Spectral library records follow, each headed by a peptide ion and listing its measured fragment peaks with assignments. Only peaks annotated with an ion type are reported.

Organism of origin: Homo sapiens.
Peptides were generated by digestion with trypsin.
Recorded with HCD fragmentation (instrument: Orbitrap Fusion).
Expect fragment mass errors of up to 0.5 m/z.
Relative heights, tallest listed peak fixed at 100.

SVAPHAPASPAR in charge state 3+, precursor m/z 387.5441
1) 110.21|5 [imm H]
2) 159.08|100 [a2]
3) 175.14|9 [y1]
4) 187.10|17 [b2]
5) 246.24|4 [y2]
6) 299.80|6 [y6++]
7) 343.23|8 [y3]
8) 403.84|22 [y8++]
9) 430.35|6 [y4]
10) 452.42|12 [y9++]
11) 474.28|2 [b5-H2O]
12) 487.80|9 [y10++]
13) 501.32|5 [y5]
14) 598.39|76 [y6]
15) 599.36|27 [y6 iso1]
16) 669.40|31 [y7]
17) 670.50|8 [y7 iso1]
18) 806.54|9 [y8]
Reliability: 99%

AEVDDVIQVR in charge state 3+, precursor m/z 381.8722
1) 158.11|11 [y1-NH3]
2) 173.03|22 [a2]
3) 175.10|45 [y1]
4) 183.08|11 [b2-H2O]
5) 201.13|48 [b2]
6) 272.15|5 [a3]
7) 274.24|40 [y2]
8) 300.14|9 [b3]
9) 365.14|11 [y6++]
10) 384.31|16 [y3-H2O]
11) 385.21|20 [y3-NH3]
12) 386.39|6 [y3-NH3 iso1]
13) 402.29|100 [y3]
14) 403.30|16 [y3 iso1]
15) 498.31|4 [y4-NH3]
16) 512.24|5 [b5-H2O]
17) 515.30|50 [y4]
18) 516.33|18 [y4 iso1]
19) 530.29|18 [b5]
20) 729.49|5 [y6]
21) 844.46|6 [y7]
Reliability: 99%

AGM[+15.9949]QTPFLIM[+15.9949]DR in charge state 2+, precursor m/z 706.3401
1) 120.05|34 [imm F]
2) 129.21|40 [b2]
3) 276.11|35 [b3]
4) 404.27|21 [b4]
5) 437.10|17 [y3]
6) 505.26|29 [b5]
7) 697.24|61 [p-H2O++]
8) 907.56|100 [y7]
9) 908.53|51 [y7 iso1]
10) 1008.53|21 [y8]
11) 1118.62|17 [y9-H2O]
Reliability: 99%

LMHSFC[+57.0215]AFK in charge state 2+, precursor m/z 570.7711
1) 110.23|9 [imm H]
2) 120.07|15 [imm F]
3) 129.11|28 [y1-H2O]
4) 147.08|31 [y1]
5) 217.16|26 [a2]
6) 227.18|9 [b2-H2O]
7) 276.17|9 [y2-H2O]
8) 294.15|11 [y2]
9) 382.32|12 [b3]
10) 448.93|100 [y7++]
11) 514.36|14 [y8++]
12) 672.38|10 [y5]
13) 759.41|34 [y6]
14) 760.41|14 [y6 iso1]
15) 878.48|8 [y7-H2O]
16) 896.47|29 [y7]
17) 897.54|18 [y7 iso1]
Reliability: 99%